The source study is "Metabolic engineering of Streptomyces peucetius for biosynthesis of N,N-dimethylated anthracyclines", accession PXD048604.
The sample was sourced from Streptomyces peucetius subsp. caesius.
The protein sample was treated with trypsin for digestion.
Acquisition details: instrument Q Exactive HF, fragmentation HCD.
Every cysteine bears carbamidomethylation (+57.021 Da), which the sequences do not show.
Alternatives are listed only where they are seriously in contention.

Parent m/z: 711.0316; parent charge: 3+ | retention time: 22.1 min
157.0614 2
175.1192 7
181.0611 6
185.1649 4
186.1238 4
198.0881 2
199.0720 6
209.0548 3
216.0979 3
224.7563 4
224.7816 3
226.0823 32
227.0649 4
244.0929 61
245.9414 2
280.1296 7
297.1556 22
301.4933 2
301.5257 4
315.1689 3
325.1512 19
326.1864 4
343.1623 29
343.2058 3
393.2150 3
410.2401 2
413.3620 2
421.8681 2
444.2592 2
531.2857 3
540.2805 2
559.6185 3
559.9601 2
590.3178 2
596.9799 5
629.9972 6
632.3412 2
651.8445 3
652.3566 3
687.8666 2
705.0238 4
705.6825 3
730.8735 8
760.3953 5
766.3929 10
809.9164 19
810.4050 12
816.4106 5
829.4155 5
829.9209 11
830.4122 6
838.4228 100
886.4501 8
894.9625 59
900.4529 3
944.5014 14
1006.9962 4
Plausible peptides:
- ENVIGSASAKREEQTSTPAR (very strong)
Mods: none
Formula: C86H147N29O34
Error: +3.0 ppm
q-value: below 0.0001
Order not shown by the fragments: E1-N2, S8-A9, K10-E13, P18-A19
Annotated peaks:
157.0614 2 unknown
175.1192 7 y1
181.0611 6 unknown
185.1649 4 unknown
186.1238 4 unknown
198.0881 2 unknown
199.0720 6 unknown
209.0548 3 unknown
216.0979 3 a2
224.7563 4 unknown
224.7816 3 unknown
226.0823 32 b2-18
227.0649 4 b2-17
244.0929 61 b2
245.9414 2 unknown
280.1296 7 unknown
297.1556 22 unknown
301.4933 2 unknown
301.5257 4 unknown
315.1689 3 a3
325.1512 19 b3-18
326.1864 4 y3-17
343.1623 29 b3
343.2058 3 y3
393.2150 3 unknown
410.2401 2 unknown
413.3620 2 unknown
421.8681 2 unknown
444.2592 2 y4
531.2857 3 y5
540.2805 2 unknown
559.6185 3 unknown
559.9601 2 unknown
590.3178 2 unknown
596.9799 5 y17^3
629.9972 6 y18^3
632.3412 2 y6
651.8445 3 y11^2
652.3566 3 unknown
687.8666 2 unknown
705.0238 4 p-18^3
705.6825 3 unknown
730.8735 8 y13^2
760.3953 5 y7
766.3929 10 y14^2
809.9164 19 y15^2
810.4050 12 unknown
816.4106 5 unknown
829.4155 5 b9
829.9209 11 y16-17^2
830.4122 6 unknown
838.4228 100 y16^2
886.4501 8 y17-17^2
894.9625 59 y17^2
900.4529 3 unknown
944.5014 14 y18^2
1006.9962 4 unknown